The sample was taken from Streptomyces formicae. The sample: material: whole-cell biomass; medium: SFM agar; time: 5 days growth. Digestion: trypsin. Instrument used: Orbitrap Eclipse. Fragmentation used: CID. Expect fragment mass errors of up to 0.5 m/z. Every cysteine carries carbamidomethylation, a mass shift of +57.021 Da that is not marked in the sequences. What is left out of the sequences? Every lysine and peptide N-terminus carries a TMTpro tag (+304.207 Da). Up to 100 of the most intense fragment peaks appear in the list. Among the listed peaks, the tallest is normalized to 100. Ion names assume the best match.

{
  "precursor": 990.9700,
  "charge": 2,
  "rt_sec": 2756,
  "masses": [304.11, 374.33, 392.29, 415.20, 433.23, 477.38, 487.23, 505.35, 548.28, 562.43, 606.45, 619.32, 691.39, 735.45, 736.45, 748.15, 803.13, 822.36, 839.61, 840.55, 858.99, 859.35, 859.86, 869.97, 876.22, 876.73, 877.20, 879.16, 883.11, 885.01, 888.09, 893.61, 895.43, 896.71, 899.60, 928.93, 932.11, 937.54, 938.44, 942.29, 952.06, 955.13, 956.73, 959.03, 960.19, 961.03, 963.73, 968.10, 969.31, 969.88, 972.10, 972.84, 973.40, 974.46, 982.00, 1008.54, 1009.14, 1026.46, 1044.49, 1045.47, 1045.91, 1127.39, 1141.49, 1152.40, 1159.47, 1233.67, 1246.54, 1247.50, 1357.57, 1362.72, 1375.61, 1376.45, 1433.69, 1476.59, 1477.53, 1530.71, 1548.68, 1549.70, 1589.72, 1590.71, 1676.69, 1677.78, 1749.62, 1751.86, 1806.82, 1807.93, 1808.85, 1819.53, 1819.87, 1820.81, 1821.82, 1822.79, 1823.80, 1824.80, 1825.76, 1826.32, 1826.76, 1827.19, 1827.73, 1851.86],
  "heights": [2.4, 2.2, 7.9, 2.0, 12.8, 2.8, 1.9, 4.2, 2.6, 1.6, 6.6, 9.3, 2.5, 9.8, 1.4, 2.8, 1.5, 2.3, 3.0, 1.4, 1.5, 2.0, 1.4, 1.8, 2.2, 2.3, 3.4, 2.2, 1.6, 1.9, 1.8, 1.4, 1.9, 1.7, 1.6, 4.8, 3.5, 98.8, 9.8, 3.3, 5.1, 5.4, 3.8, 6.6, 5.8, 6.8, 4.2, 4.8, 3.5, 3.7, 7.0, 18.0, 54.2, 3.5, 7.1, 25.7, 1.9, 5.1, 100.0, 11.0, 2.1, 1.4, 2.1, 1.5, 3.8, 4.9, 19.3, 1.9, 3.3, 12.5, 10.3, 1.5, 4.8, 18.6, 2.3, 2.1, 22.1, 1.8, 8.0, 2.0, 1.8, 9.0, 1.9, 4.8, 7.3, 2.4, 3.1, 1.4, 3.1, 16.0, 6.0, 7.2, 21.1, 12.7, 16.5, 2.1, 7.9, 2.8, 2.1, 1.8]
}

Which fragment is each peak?
ion	m/z
y2 +ER	304.11
y3 +E	433.23
y4 +D	548.28
y5 +A	619.32
y8 +PQE	973.40
y9 +A	1044.49
y10 +D	1159.47
y11 +S	1246.54
y12 +E	1375.61
y13 +T	1476.59
y14 +I	1589.72
b1 +S	392.29
b2 +I	505.35
b3 +T	606.45
b4 +E	735.45
b5 +S	822.36
b6 +D	937.54
b7 +A	1008.54
b9 +PQ	1233.67
b10 +E	1362.72
b11 +A	1433.69
b12 +D	1548.68
b13 +E	1677.78
b14 +E	1806.82
y9-H2O	1026.46
y10-H2O	1141.49
y12-H2O	1357.57
b12-H2O	1530.71
a2	477.38
parent-H2O 2+	982.00
b4 M+1	736.45
b6 M+1	938.44
y8 M+1	974.46
y9 M+1	1045.47
y11 M+1	1247.50
y12 M+1	1376.45
y13 M+1	1477.53
b12 M+1	1549.70
y14 M+1	1590.71
b14 M+1	1807.93

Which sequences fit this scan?
SITESDAPQEADEER (confidence 0.99)

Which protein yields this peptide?
Transcriptional regulator, MarR family (KY5_1490c, A0A291Q4Q1), residues 167 to 181.

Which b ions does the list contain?
b1, b2, b3, b4, b5, b6, b7, b9, b10, b11, b12, b13 and b14.

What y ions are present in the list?
y2, y3, y4, y5, y8, y9, y10, y11, y12, y13 and y14.